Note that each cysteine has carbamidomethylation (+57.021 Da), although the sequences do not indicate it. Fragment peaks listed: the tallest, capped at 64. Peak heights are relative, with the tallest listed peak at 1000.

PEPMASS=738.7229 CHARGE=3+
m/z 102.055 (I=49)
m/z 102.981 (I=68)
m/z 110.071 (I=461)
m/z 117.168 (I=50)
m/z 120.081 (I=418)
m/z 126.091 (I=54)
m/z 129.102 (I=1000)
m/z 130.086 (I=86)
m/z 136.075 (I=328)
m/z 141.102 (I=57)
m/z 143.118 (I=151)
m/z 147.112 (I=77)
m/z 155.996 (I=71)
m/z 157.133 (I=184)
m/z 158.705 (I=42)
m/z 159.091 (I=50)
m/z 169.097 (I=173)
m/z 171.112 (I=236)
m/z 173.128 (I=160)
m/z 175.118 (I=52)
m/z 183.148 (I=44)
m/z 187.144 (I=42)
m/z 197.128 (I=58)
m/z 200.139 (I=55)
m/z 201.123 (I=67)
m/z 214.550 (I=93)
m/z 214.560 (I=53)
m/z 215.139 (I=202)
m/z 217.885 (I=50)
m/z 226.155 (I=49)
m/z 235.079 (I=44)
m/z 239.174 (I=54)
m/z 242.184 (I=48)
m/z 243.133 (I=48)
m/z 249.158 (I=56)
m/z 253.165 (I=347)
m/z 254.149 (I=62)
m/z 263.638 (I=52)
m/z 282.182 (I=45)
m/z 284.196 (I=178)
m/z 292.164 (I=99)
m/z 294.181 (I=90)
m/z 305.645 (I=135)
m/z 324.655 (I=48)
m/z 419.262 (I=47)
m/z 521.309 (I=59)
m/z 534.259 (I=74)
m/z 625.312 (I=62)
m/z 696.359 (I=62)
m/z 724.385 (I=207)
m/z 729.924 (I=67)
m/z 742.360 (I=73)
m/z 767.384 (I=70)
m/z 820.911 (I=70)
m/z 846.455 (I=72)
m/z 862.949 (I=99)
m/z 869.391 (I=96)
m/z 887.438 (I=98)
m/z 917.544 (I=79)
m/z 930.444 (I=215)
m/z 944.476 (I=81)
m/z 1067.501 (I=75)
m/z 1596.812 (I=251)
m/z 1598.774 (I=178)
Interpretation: VAIYKLTGAVMHYGNMK[Carbamyl]FK
Probability correct: 35%
Ions assigned: 110.071 immonium H | 120.081 immonium F | 129.102 y1-H2O | 130.086 y1-NH3 | 136.075 immonium Y | 143.118 a2 | 147.112 y1 | 171.112 b2 | 284.196 b3 | 294.181 y2 | 534.259 y8^2 | 724.385 b13^2 | 767.384 y6 | 917.544 b9 | 930.444 y7 | 1067.501 y8

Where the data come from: Sample origin: Mus musculus. Experimental condition: genotype: PABPN1 knockdown (shRNA); extract: acetyl-lysine peptide enrichment. The peptides come from proteins digested with trypsin. Mass spectrometer used: Q Exactive.